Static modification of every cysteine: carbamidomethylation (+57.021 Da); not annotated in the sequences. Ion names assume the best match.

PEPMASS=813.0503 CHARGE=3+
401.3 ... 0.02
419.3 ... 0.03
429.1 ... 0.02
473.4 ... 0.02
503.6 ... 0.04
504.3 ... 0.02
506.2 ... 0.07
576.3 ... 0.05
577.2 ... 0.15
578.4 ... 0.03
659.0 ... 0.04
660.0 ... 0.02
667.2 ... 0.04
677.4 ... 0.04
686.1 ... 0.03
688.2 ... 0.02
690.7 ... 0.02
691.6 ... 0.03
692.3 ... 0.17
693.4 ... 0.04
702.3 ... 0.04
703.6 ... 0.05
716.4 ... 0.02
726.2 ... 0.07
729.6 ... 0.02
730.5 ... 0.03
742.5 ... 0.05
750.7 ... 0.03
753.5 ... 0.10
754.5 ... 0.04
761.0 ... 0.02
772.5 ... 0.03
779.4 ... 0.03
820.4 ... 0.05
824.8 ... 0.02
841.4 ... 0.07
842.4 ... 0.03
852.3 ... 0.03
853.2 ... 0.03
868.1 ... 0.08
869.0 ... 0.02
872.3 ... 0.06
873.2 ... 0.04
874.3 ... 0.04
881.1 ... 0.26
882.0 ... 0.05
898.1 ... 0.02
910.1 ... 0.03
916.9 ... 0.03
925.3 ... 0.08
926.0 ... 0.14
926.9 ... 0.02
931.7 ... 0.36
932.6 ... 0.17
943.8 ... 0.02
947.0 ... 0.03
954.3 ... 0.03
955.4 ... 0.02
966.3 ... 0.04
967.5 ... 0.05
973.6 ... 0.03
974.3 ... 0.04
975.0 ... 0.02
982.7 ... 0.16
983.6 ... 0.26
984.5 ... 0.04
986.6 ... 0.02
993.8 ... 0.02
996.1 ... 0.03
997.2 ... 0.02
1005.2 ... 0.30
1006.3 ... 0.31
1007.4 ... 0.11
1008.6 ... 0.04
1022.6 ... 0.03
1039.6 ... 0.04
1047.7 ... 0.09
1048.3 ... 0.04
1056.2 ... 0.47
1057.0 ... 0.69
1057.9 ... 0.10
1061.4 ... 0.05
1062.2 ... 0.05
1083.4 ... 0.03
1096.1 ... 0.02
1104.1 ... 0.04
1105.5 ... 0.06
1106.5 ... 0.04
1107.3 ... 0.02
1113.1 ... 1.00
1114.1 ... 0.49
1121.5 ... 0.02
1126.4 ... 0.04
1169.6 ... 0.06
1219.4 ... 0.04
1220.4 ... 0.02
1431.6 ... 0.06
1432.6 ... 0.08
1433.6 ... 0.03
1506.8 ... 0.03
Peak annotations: 506.2 y4; 577.2 y5; 692.3 y6; 1006.3 y8; 1105.5 y9; 750.7 y12²⁺; 982.7 y16²⁺; 1056.2 y17²⁺; 1113.1 y18²⁺; 1431.6 b12; 1047.7 y17-H2O²⁺; 578.4 y5 M+1; 693.4 y6 M+1; 1007.4 y8 M+1; 1106.5 y9 M+1
Candidate: VLIFDDSFEHEVWQDASSFR[+10.0083] - 99%
Error: +1.2 ppm; Cleavages seen: 9 of 19; Protein: Aspartyl/asparaginyl beta-hydroxylase (ASPH, Q12797); Taxon: Homo sapiens; Measured neutral mass: 2436.129 Da; Order not shown by the fragments: V1-L2, D5-F8, E9-E11, W13-Q14, S17-R20

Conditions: The sample was sourced from Homo sapiens. Recorded for this sample: strain: RPE-1; material: cell lysate; extract: GFP nanotrap immunoprecipitation; silac channels: GFP (light), GFP-SNX3 (medium), GFP-SNX12 (heavy). Digested with trypsin. Mass spectrometer LTQ Orbitrap Velos, fragmentation CID. Low-resolution MS/MS; allow 0.5 m/z on fragment masses.